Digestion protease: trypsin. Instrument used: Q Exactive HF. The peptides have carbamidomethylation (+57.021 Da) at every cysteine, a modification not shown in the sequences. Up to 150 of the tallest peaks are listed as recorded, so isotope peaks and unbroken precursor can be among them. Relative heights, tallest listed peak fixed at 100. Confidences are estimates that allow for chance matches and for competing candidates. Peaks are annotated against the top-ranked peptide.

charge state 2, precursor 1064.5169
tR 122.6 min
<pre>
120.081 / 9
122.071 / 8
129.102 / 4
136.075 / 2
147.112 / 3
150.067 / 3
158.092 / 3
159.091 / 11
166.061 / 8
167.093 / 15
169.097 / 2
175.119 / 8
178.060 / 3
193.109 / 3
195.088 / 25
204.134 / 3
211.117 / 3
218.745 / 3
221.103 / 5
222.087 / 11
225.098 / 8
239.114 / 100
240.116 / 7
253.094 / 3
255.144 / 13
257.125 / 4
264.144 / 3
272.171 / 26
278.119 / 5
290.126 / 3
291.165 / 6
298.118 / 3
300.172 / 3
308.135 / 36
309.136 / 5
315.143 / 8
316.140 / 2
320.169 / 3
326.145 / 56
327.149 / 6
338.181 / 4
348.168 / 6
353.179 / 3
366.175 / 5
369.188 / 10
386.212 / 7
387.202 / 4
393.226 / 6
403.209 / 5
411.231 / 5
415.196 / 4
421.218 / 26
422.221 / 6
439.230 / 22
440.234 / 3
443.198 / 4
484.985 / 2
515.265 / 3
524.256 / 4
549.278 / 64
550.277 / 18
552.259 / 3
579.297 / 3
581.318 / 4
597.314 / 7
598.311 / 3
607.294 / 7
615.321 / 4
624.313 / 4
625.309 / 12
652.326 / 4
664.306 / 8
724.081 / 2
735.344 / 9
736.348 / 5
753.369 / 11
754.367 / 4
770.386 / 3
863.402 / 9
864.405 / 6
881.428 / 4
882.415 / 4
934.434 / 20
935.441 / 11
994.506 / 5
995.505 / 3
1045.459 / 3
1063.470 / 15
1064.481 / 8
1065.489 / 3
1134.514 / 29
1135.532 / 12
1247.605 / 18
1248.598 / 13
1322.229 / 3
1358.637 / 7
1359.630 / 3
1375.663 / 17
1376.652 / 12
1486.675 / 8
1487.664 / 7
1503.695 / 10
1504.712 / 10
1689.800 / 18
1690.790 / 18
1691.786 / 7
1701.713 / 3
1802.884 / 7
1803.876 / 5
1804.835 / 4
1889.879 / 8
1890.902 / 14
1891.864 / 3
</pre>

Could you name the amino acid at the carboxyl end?
Arginine (R).

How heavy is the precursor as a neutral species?
2127.019 Da, where the mass equals 2 times (m/z − 1.00728).

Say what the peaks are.
136.075 = imm. Y; 158.092 = y1-NH3+; 159.091 = imm. W; 175.119 = y1+; 211.117 = a2+; 221.103 = b2-H2O+; 225.098 = internal-HS; 239.114 = b2+; 240.116 = b2+ isotope; 255.144 = y2-NH3+; 257.125 = internal-QQ; 272.171 = y2+; 300.172 = internal-LW; 308.135 = b3-H2O+; 309.136 = b3-H2O+ isotope; 315.143 = internal-WQ; 320.169 = internal-HSL-H2O; 326.145 = b3+; 327.149 = b3+ isotope; 338.181 = internal-HSL; 369.188 = y3-NH3+; 386.212 = y3+; 387.202 = internal-SLW; 421.218 = b4-H2O+; 422.221 = b4-H2O+ isotope; 439.230 = b4+; 440.234 = b4+ isotope; 515.265 = internal-SLWQ; 549.278 = y4+; 550.277 = y4+ isotope; 597.314 = a5+; 607.294 = b5-H2O+; 624.313 = y11++; 625.309 = b5+; 664.306 = y5+; 735.344 = y6+; 736.348 = y6+ isotope; 753.369 = b6+; 754.367 = b6+ isotope; 863.402 = y7+; 864.405 = y7+ isotope; 881.428 = b7+; 934.434 = y8+; 935.441 = y8+ isotope; 994.506 = b8+; 995.505 = b8+ isotope; 1045.459 = y9-H2O+; 1134.514 = y10+; 1247.605 = y11+; 1248.598 = y11+ isotope; 1358.637 = y12-NH3+; 1359.630 = y12-NH3+ isotope; 1375.663 = y12+; 1486.675 = y13-NH3+; 1689.800 = y14+; 1690.790 = y14+ isotope; 1691.786 = y14+ 2nd isotope; 1802.884 = y15+; 1803.876 = y15+ isotope

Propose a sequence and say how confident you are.
THSLWQQLAEAQADYNPR (99%)

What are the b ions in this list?
b2, b3, b4, b5, b6, b7 and b8.

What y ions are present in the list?
y1, y2, y3, y4, y5, y6, y7, y8, y10, y11, y12, y14 and y15.

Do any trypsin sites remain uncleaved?
No missed cleavages.

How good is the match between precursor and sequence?
The m/z should be 1064.5140 in theory, so the error is +2.8 ppm.